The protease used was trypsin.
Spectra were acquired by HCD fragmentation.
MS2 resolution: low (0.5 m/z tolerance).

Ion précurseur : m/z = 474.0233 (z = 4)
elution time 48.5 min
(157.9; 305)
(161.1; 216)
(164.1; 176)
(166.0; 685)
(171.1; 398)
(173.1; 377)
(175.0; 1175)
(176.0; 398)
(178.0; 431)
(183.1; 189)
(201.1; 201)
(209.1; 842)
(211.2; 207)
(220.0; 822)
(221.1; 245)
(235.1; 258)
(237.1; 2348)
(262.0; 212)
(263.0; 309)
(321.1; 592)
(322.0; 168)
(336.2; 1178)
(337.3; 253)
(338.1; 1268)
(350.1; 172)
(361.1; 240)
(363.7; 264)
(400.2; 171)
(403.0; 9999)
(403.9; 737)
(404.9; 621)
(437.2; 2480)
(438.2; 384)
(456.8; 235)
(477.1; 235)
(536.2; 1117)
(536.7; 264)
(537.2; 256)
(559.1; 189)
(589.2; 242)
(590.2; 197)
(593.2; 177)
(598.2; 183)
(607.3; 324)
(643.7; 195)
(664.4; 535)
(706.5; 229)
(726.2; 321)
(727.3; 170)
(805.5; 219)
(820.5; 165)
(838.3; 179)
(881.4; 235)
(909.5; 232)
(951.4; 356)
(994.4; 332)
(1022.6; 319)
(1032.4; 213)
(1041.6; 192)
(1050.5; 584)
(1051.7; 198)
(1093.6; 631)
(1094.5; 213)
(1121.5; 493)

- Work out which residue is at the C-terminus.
  R (arginine).

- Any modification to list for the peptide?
  Modifications to report: none.

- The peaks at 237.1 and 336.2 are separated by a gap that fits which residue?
  The spacing of 99.1 matches valine (V), whose residue mass is 99.1.

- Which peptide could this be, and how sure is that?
  #1 VHVLPRPLESTGAVVYR, firm, 99%

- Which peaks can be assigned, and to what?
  {"y1": 175.0, "y2": 338.1, "y3": 437.2, "y4": 536.2, "y5": 607.3, "y6": 664.4, "b2": 237.1, "b3": 336.2, "b8²⁺": 456.8, "b9": 1041.6, "y2-NH3": 321.1, "b2-NH3": 220.0, "a2": 209.1, "y3 isotope": 438.2}

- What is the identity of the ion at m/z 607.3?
  Assignment for m/z 607.3: y5, i.e. the last 5 residues (AVVYR), charge 1+.

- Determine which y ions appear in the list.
  y1, y2, y3, y4, y5 and y6.